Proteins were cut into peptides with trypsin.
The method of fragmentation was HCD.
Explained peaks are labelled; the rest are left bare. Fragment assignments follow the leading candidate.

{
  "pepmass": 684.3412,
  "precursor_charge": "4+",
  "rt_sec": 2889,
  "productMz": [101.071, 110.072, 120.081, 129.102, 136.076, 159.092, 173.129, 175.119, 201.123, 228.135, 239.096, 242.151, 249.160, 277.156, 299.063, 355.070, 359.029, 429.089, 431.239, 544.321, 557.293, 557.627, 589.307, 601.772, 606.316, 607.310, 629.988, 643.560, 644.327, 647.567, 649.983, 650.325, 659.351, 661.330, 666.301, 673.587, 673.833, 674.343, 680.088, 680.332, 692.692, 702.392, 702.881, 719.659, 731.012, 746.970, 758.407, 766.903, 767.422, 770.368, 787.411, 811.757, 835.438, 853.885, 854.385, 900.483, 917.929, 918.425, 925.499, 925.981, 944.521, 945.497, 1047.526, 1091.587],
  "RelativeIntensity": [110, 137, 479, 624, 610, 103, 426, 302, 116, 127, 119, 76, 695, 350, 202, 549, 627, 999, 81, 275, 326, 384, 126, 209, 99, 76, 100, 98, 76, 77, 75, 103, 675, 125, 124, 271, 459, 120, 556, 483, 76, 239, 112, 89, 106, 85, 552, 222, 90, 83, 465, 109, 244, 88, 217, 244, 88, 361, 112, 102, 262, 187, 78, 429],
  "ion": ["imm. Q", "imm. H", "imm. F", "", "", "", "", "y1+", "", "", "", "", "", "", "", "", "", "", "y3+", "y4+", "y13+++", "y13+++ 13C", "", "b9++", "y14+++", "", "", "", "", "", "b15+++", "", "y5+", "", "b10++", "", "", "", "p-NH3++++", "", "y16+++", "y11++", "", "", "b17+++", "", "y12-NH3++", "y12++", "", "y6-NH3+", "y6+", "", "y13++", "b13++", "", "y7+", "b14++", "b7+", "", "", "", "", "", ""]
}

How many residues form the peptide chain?
21 residues.

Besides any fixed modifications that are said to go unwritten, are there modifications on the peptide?
Affirmative: carbamylation on the N-terminus.

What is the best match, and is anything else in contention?
#1 (carb)-SNREEMKFHEFVEKLQDIQQR (prob. 99%)

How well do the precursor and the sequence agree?
The calculated m/z equals 684.3396; accordingly, the error equals +2.3 ppm.

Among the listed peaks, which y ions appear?
y1, y3, y4, y5, y6, y7, y11, y12, y13, y14 and y16.

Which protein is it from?
Hypoxia-inducible factor 1-alpha inhibitor (HIF1AN, Q9NWT6), residues 118 to 138.